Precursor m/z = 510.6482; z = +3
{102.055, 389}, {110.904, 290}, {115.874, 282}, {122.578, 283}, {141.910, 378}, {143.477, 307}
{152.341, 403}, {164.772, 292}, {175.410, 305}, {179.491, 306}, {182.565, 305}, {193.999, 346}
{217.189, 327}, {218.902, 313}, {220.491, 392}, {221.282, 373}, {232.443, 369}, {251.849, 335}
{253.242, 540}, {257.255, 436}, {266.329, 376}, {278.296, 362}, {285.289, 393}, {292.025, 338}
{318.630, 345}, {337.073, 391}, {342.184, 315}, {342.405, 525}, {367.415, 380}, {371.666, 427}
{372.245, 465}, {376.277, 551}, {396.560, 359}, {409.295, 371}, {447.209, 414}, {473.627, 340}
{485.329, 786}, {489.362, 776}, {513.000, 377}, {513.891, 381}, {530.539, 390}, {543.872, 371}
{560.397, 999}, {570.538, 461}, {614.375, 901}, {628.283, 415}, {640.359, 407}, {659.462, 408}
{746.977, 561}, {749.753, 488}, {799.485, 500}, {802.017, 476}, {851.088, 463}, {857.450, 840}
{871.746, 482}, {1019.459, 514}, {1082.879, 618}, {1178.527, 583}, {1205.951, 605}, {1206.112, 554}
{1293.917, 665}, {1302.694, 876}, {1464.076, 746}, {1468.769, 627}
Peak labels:
376.277 y(1)
489.362 y(2)
560.397 y(3)
372.245 b(2)
485.329 b(3)
614.375 b(4)
857.450 b(6)
102.055 immonium E
Candidate: [TMT6plex]-AALEQDLAIK[TMT6plex]
Estimated confidence: 99%
Precursor error: -0.2 ppm
Explained intensity: 19%
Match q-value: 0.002
Measured neutral mass: 1528.923 Da
Residues whose order the peaks leave open: A1-A2, Q5-D6

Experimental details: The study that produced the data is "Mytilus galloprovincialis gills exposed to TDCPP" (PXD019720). The sample was prepared from Mytilus galloprovincialis. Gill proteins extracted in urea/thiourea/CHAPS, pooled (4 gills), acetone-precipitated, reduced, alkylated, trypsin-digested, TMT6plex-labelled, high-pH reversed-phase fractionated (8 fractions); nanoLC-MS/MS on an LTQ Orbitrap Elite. The sample: run type: fraction series; material: gills; mixed conditions: control, solvent control (acetone) and TDCPP 10 µg/L at 7 and 28 days; extract: high pH reversed-phase peptide fraction; fraction: fraction 4. The protease here was trypsin. MS used: LTQ Orbitrap Elite.